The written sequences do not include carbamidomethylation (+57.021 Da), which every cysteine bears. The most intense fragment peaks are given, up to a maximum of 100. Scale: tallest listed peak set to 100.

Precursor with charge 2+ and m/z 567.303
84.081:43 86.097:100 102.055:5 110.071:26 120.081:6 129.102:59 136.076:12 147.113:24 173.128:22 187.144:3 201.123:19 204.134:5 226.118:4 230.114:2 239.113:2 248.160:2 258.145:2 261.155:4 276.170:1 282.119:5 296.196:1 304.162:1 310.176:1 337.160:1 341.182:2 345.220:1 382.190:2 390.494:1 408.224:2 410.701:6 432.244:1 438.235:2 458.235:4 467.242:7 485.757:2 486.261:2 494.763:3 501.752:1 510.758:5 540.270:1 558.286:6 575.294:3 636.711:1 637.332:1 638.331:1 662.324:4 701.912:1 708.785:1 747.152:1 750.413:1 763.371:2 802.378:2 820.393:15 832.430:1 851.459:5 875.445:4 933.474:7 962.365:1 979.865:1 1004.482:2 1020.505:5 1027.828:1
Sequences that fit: {"ISIGTSHGAYK": "99%"}
Modified residues: none; Monoisotopic mass: 1132.5877 Da; Bonds covered: 9 of 10; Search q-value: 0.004; Precursor neutral mass: 1132.591 Da; Cleavage: one end was not made by the enzyme
Ions assigned: 147.11 [y1], 310.18 [y2], 438.24 [y4], 575.29 [y5], 662.32 [y6], 763.37 [y7], 382.19 [y7++], 820.39 [y8], 410.70 [y8++], 933.47 [y9], 467.24 [y9++], 1020.51 [y10], 510.76 [y10++], 201.12 [b2], 129.10 [y1-H2O], 802.38 [y8-H2O], 458.24 [y9-H2O++], 501.75 [y10-H2O++], 296.20 [b3-H2O], 173.13 [a2], 258.15 [SIG internal], 282.12 [SHG internal], 84.08 [imm. K-NH3], 86.10 [imm. L/I], 110.07 [imm. H], 136.08 [imm. Y]

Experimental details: Protease used: trypsin. The instrument used was Q Exactive HF.